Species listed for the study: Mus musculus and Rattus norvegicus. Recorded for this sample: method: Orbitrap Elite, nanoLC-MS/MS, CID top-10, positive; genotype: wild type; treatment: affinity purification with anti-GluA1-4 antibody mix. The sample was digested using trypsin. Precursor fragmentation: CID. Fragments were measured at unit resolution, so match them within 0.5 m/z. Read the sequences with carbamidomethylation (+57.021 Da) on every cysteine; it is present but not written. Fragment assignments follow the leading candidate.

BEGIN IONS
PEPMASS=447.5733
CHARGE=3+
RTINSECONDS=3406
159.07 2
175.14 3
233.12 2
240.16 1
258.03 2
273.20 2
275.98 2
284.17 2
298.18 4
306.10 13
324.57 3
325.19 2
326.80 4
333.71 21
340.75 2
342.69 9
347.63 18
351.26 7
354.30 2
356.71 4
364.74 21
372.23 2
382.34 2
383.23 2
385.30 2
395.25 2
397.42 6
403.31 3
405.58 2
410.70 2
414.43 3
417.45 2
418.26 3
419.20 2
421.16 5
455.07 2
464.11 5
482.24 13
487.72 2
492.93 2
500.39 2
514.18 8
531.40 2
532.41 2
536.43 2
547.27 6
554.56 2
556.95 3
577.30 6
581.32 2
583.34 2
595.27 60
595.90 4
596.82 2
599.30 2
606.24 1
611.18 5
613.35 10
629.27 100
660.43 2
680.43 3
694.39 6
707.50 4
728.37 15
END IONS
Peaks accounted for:
ion	m/z
y3	351.26
y4	514.18
y5	629.27
y6	728.37
y6^2	364.74
b4	500.39
b5	613.35
y5-H2O^2	306.10
b4-H2O	482.24
b5-H2O	595.27
b6-H2O	694.39
b6-H2O^2	347.63
Assignment: EKLELVS[Formyl]YFGK, 90%
Chemical formula: C63H97N13O19; Theoretical neutral mass: 1339.7024 Da; Mass error: -3.2 ppm; Source protein: 2',3'-cyclic-nucleotide 3'-phosphodiesterase (Cnp, P16330); Position in protein: 233-243; Organism: Mus musculus; Precursor neutral mass: 1339.698 Da